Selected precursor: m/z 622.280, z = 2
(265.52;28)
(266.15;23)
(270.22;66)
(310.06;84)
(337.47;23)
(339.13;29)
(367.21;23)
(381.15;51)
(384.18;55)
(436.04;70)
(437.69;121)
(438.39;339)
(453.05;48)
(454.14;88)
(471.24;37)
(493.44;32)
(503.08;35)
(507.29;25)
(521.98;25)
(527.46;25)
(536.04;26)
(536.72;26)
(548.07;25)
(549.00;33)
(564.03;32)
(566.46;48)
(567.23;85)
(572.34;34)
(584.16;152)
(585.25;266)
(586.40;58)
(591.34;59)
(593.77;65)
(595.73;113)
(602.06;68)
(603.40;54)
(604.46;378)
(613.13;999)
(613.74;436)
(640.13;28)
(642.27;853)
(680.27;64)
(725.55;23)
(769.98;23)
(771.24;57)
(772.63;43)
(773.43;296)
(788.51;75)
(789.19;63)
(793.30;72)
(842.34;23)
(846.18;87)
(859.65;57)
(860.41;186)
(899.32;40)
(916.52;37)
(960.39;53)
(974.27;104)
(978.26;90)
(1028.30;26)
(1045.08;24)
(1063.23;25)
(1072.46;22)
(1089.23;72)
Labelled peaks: 270.22 [b3+], 310.06 [y2+], 367.21 [b4-NH3+], 381.15 [y3+], 384.18 [b4+], 438.39 [y4+], 453.05 [b5-H2O+], 454.14 [b5-NH3+], 471.24 [b5+], 567.23 [y5-H2O+], 584.16 [b6-H2O+], 585.25 [y5+], 586.40 [y5+ M+1], 602.06 [b6+], 613.13 [prec-H2O++], 642.27 [y6+], 773.43 [y7+], 789.19 [b8-NH3+], 842.34 [y8-H2O+], 846.18 [b9-NH3+], 860.41 [y8+], 974.27 [y9+], 1063.23 [b11+], 1072.46 [y10-NH3+]
Ranking:
  GPDNSMGFGAER(+6) (prob. 0.99)
PTMs: a heavy SILAC label on R12 | Theoretical neutral mass: 1242.5395 Da | Matched intensity: 62% | Bonds covered: 9 of 11 | Protein: Cold shock domain-containing protein E1 (Csde1, Q91W50) | Protein positions: 778-789 | Species: Mus musculus | Observed mass: 1242.545 Da

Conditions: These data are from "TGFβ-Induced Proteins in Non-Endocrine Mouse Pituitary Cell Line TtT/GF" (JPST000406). Source species: Mus musculus. The sample: strain: TtT/GF; material: cultured cells; silac mix: vehicle (light) and SB431542 TGFβ receptor I inhibitor (heavy); fraction: fraction 2. Enzyme: trypsin. These spectra were measured on LTQ Orbitrap. The fragment scans are low resolution (about ±0.5 m/z).